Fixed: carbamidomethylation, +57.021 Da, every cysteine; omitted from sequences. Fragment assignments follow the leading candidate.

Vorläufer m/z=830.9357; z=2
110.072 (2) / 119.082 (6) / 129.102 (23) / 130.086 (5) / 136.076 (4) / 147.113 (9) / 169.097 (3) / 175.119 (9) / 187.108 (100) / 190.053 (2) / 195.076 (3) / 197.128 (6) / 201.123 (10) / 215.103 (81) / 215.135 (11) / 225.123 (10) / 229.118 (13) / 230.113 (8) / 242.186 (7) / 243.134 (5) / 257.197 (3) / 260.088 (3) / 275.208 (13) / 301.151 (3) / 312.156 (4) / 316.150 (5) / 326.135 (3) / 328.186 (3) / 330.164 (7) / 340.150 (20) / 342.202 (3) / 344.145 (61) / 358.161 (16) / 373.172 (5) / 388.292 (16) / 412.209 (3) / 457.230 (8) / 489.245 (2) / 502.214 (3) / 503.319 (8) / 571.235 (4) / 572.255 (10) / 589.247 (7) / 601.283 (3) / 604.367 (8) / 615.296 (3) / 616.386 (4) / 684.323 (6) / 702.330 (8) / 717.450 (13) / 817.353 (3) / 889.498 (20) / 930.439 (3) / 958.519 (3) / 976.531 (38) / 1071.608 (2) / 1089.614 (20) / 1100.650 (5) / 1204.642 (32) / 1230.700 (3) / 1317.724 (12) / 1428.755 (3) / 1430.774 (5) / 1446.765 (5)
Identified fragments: y1 +K = 147.113, y2 +K = 275.208, y3 +L = 388.292, y4 +D = 503.319, y5 +T = 604.367, y6 +L = 717.450, y8 +GD = 889.498, y9 +S = 976.531, y10 +L = 1089.614, y11 +D = 1204.642, y12 +L = 1317.724, y13 +E = 1446.765, b2 +DV = 215.103, b3 +E = 344.145, b4 +L = 457.230, b5 +D = 572.255, y1-H2O = 129.102, y1-NH3 = 130.086, y2-H2O = 257.197, y9-H2O = 958.519, y10-H2O = 1071.608, y13-H2O = 1428.755, b3-H2O = 326.135, a2 = 187.108, a3 = 316.150, LS internal = 201.123, EL-H2O internal = 225.123, VE internal = 229.118, LK internal = 242.186, EL internal = 243.134, SGD internal = 260.088, DLT-H2O internal = 312.156, DLT internal = 330.164, ELD-H2O internal = 340.150, VEL internal = 342.202, ELD internal = 358.161, DLSG internal = 373.172
Suggested sequence: DVELDLSGDLTDLKK (99%)
Precursor error: +0.1 ppm
Matched intensity: 83%
Protein match: Rho GDP-dissociation inhibitor 3 (LOC118264084, A0A9R0EGF1)
Termini: one end was not made by the enzyme

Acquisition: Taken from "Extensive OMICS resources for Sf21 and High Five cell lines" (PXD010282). The study covers Spodoptera frugiperda and Trichoplusia ni. The sample: strain: Sf21; material: cells; extract: tryptic peptides, high pH reversed-phase prefractionated; method: MaxQuant Andromeda peak list, HCD FTMS. The enzyme used for digestion was trypsin. Charge deconvolution was applied to those fragments whose charge was readable.